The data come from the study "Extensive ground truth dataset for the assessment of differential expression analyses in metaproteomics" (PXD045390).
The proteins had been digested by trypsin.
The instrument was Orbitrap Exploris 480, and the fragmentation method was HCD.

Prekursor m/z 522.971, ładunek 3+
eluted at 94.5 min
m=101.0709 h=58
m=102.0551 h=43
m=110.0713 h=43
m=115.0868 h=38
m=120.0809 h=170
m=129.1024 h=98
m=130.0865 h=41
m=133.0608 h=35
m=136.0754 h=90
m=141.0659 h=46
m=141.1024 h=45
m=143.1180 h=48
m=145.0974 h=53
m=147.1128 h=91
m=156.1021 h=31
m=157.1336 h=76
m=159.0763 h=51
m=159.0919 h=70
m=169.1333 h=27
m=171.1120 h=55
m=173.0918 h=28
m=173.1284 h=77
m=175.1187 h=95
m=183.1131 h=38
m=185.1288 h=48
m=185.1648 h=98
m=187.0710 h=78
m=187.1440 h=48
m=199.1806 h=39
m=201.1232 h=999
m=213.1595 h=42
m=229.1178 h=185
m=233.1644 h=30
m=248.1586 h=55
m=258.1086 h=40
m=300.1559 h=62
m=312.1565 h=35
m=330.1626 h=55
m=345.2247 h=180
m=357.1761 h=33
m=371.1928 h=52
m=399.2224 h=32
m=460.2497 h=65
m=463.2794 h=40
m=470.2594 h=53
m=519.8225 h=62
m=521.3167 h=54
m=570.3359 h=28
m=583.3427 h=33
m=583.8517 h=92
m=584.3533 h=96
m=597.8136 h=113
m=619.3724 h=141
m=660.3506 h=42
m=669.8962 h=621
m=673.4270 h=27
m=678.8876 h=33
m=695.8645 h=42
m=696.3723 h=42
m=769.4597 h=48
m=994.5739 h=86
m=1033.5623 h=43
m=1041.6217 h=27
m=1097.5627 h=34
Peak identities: 201.1232 a2 | 669.8962 y12++ | 229.1178 b2 | 345.2247 y3 | 619.3724 y11++ | 185.1648 internal VL-CO | 584.3533 y10++ isotope | 175.1187 y1 | 583.8517 y10++ | 994.5739 b9 | 460.2497 y4 | 519.8225 y9++ | 101.0709 immonium Q | 330.1626 b3 | 171.1120 internal GL | 145.0974 internal TA-CO | 143.1180 internal GL-CO | 769.4597 y7 | 213.1595 internal VL | 463.2794 y8++ | 312.1565 b3-H2O | 399.2224 internal LN[+0.9840]GL | 173.0918 internal TA
Suggested sequence: DITAQIRPVLN[+0.9840]GLR (prob. 99%)
PTMs: deamidation on N11; Formula: C68H119N21O21; Theoretical neutral mass: 1565.8889 Da; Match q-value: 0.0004; Measured neutral mass: 1565.891 Da